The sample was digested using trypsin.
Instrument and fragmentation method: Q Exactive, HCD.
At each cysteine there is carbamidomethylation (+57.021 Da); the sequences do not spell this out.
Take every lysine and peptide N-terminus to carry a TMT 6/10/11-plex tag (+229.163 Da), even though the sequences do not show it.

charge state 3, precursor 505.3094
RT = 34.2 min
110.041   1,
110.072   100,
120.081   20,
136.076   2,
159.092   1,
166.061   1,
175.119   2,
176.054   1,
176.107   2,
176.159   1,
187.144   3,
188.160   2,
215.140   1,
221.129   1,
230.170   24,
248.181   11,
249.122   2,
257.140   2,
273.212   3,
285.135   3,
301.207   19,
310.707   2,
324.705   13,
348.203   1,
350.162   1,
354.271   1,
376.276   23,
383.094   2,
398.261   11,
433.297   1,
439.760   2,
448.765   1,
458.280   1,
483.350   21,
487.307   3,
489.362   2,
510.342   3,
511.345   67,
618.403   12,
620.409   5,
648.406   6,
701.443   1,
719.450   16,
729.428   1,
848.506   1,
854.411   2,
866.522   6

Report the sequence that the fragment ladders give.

The neutral mass calculated from the precursor m/z 505.3094 and charge 3+ is 1512.906 Da.

y series | from C-terminus | start H2O + H+ (19.018):
y1 376.276: +357.258 = K(+229.16)
y3 618.403: +242.127 = possibly E + L/I
y4 719.450: +101.047 = T
y5 866.522: +147.072 = F
Taking the last y ion from MH+ leaves 647.39 = a gap, left open

Reading from the N-terminal end, the b series starts at a proton (1.007):
b1 301.207: +300.200 = A with the terminal +229.16
b2 398.261: +97.054 = P
b3 511.345: +113.084 = L/I
b4 648.406: +137.061 = H

Putting the steps together: APLHFT{242.127}K. This is not a full sequence. Any L could be I.

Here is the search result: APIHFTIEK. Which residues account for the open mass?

Gap 242.127 -> IE (242.127)
Total: 1512.907 Da calculated, 1512.906 Da from the precursor.

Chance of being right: 99%
Interpreted peaks: y1 at 376.28, y3 at 618.40, y4 at 719.45, y5 at 866.52, b1 at 301.21, b2 at 398.26, b3 at 511.35, b4 at 648.41, b4++ at 324.71, b6++ at 448.77, y2-H2O at 487.31, y4-H2O at 701.44, y5-H2O at 848.51, b6-H2O++ at 439.76, a1 at 273.21, a3 at 483.35, a4 at 620.41, TI-CO internal at 187.14, TI internal at 215.14, FT-CO internal at 221.13, FT internal at 249.12, HF-CO internal at 257.14, HF internal at 285.14, PIH internal at 348.20, imm H at 110.07, imm F at 120.08, whole tag at 230.17